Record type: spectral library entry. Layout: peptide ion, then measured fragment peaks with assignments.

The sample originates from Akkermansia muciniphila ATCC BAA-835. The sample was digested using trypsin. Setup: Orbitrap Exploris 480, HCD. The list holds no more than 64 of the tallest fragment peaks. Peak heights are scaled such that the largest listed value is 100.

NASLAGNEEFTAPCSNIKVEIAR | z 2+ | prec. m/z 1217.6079
135.2949   4
135.3509   7
136.6352   3
158.0925   5 (a_2)
175.1188   11 (y_1)
186.0874   15 (b_2)
246.1559   9 (y_2)
255.1087   17 (b_3-H2O)
273.1196   8 (b_3)
359.2399   9 (y_3)
368.1931   18 (b_4-H2O)
386.2028   7 (b_4)
439.2324   4 (b_5-H2O)
440.2154   5 (b_5-NH3)
457.2406   10 (b_5)
488.2830   21 (y_4)
497.2353   3 (b_6-NH3)
501.1949   3
587.3519   15 (y_5)
611.2821   4 (b_7-NH3)
628.3051   4 (b_7)
715.4479   16 (y_6)
740.3234   8 (b_8-NH3)
757.3468   10 (b_8)
828.5367   4 (y_7)
868.3856   3 (b_9-H2O)
869.3652   6 (b_9-NH3)
886.3901   8 (b_9)
942.5778   3 (y_8)
961.4808   4
989.4882   11 (y_18^2)
1015.4565   3 (b_10-H2O)
1016.4539   5
1025.0104   11 (y_19^2)
1029.6128   5 (y_9)
1033.4543   4 (b_10)
1081.5533   6 (y_20^2)
1116.5055   6 (b_11-H2O)
1125.0741   10 (y_21^2)
1125.5690   17 (y_21^2 iso1)
1126.0511   6
1132.6196   3 (y_10)
1134.5043   4 (b_11)
1160.5737   4 (y_22^2)
1170.5100   5
1187.5402   5 (b_12-H2O)
1188.5382   6 (b_12-H2O iso1)
1200.1029   5
1200.5875   9
1205.5582   4 (b_12)
1208.6036   9 (precursor-H2O^2)
1209.0990   35 (precursor-NH3^2)
1212.6367   5 (y_11-NH3)
1229.6680   100 (y_11)
1300.7053   36 (y_12)
1401.7548   34 (y_13)
1548.8201   21 (y_14)
1677.8763   11 (y_15)
1678.8579   11
1806.8992   4 (y_16)
1807.8903   5 (y_16 iso1)
1977.9757   6 (y_18)
2049.0386   3
2050.0076   4
ID confidence: secure, 99%

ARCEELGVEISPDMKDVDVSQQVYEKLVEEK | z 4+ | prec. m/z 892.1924
101.0710   18 (imm Q)
102.0550   15 (imm E)
120.0807   10
129.1022   39 (y_1-H2O)
136.0759   11 (imm Y)
147.1128   14 (y_1)
258.1451   13 (y_2-H2O)
276.1555   21 (y_2)
405.1987   12 (y_3)
429.7122   12 (b_8^2)
494.2316   30 (b_9^2)
504.2718   12 (y_4)
519.2800   10 (y_8^2)
550.7775   11 (b_10^2)
558.8016   60
568.8141   9 (y_9^2)
589.2446   11 (b_5)
594.2900   20 (b_11^2)
617.3533   13 (y_5)
702.3248   15 (b_6)
723.3704   10
740.3870   9 (y_12^2)
745.4485   15 (y_6)
759.3448   45 (b_7)
793.7331   27 (y_20^3)
805.0966   16
822.7457   18 (y_21^3)
823.3949   11
858.4139   50 (b_8)
860.4306   13 (y_22^3)
874.4903   18 (y_7)
883.4553   15
887.4529   10
887.6992   10 (precursor-H2O^4)
887.9362   28 (precursor-NH3^4)
888.1892   27 (precursor-NH3^4 iso1)
900.4209   11
954.4849   16 (y_16^2)
958.5103   12
987.4564   100 (b_9)
994.4570   30 (b_18^2)
1018.5405   9 (y_17^2)
1037.5552   48 (y_8)
1044.0100   12 (b_19^2)
1058.5568   18
1084.0536   11 (y_18^2)
1084.5516   17 (y_18^2 iso1)
1087.5137   10 (b_20^2)
1100.5430   39 (b_10)
1136.6147   21 (y_9)
1142.0656   9
1151.5496   11 (b_21^2)
1152.0372   9
1169.5701   9 (b_11-H2O)
1181.5846   11 (y_20-NH3^2)
1187.5740   39 (b_11)
1190.0950   57 (y_20^2)
1191.5712   10
1215.5806   11 (b_22^2)
1233.6053   33 (y_21^2)
1264.6765   12 (y_10)
1265.6454   11
1290.6479   14
1399.6582   11 (b_13)
ID confidence: secure, 99%

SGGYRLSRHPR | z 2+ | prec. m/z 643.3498
107.9514   3
129.1022   10
143.1178   5
145.0607   6 (b_2)
171.1492   11
175.1191   7 (y_1)
199.1443   7
202.0822   31 (b_3)
228.1351   3
251.1504   4
259.1039   4
272.1719   30 (y_2)
287.1715   23
315.1664   8
330.1402   2
344.1925   6
354.1750   5
371.2403   16
372.1880   5
380.1932   3
400.2670   25
414.2431   3
441.2089   3
457.7567   7
477.2616   3
486.2674   32
529.3100   22
534.2977   2 (y_8-NH3^2)
538.2250   3
542.8089   15 (y_8^2)
553.8036   2
555.2465   3
556.2348   3
562.3176   3 (y_9-H2O^2)
562.8095   3 (y_9-NH3^2)
571.3203   21 (y_9^2)
599.8307   12 (y_10^2)
609.2613   2
625.3402   4
625.8301   6
626.2970   4
627.2728   3
634.3413   19
656.3726   10
713.4315   23
757.3943   3
793.4120   3
810.4493   4
827.4740   28
830.4186   12
868.4175   3
886.4186   3
897.4852   4
906.4869   3
914.5061   33
941.4453   2
953.5129   4
954.5016   14
958.4764   7
971.5273   100
1035.5334   6
1084.6130   4 (y_8)
1087.5225   14
1141.6360   4 (y_9)
ID confidence: secure, 99%